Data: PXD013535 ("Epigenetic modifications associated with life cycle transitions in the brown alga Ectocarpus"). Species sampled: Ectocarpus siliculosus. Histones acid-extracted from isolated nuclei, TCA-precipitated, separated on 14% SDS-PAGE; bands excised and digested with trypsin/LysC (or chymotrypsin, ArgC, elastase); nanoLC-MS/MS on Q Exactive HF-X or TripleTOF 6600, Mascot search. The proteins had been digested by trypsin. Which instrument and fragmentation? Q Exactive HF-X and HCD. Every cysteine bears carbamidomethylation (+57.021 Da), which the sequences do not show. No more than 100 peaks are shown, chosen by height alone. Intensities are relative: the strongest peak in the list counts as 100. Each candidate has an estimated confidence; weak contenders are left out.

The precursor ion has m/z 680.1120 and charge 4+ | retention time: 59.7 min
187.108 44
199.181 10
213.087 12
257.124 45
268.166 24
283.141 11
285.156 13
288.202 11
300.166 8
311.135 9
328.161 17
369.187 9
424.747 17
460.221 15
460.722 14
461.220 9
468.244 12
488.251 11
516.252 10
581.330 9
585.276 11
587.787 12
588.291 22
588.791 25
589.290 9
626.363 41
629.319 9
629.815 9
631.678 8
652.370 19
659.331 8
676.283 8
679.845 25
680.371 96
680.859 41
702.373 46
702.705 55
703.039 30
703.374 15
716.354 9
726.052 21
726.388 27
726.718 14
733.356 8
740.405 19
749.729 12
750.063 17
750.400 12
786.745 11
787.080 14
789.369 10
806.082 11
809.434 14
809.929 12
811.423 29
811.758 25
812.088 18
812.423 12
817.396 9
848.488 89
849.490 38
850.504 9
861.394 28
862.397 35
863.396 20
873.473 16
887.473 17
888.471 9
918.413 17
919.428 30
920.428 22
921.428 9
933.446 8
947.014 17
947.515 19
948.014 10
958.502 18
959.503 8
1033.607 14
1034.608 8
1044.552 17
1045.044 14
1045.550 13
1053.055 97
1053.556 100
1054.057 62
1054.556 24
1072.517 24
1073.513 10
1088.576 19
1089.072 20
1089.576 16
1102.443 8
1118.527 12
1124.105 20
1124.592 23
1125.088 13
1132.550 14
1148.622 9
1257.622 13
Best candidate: VSVGQAAPDFKLNNQN(deam)GKPVALSSFK
Match confidence: good, 90%
Formula: C121H193N33O38; Calculated monoisotopic mass: 2716.4184 Da; Mass error: +0.2 ppm; Taxon: Ectocarpus siliculosus
Fragment annotation: 187.108 (b2); 213.087 (int PD); 257.124 (int GQA); 268.166 (b3-H2O); 285.156 (int VGQ); 328.161 (int GQAA); 424.747 (y8++); 468.244 (y4); 488.251 (int PDFK); 581.330 (y5); 631.678 (y17+++); 652.370 (y6); 702.373 (y19+++); 702.705 (y19+++ isotope); 703.039 (y19+++ 2nd isotope); 703.374 (y19+++ 3rd isotope); 726.052 (y20+++); 726.388 (y20+++ isotope); 726.718 (y20+++ 2nd isotope); 749.729 (y21+++); 750.063 (y21+++ isotope); 750.400 (y21+++ 2nd isotope); 809.434 (y15++); 809.929 (y15++ isotope); 811.423 (y23+++); 811.758 (y23+++ isotope); 812.088 (y23+++ 2nd isotope); 812.423 (y23+++ 3rd isotope); 848.488 (y8); 849.490 (y8 isotope); 873.473 (y16++); 947.014 (y17++); 947.515 (y17++ isotope); 948.014 (y17++ 2nd isotope); 1033.607 (y10); 1034.608 (y10 isotope); 1044.552 (y19-NH3++); 1053.055 (y19++); 1053.556 (y19++ isotope); 1054.057 (y19++ 2nd isotope); 1054.556 (y19++ 3rd isotope); 1088.576 (y20++); 1089.072 (y20++ isotope); 1089.576 (y20++ 2nd isotope); 1148.622 (y11)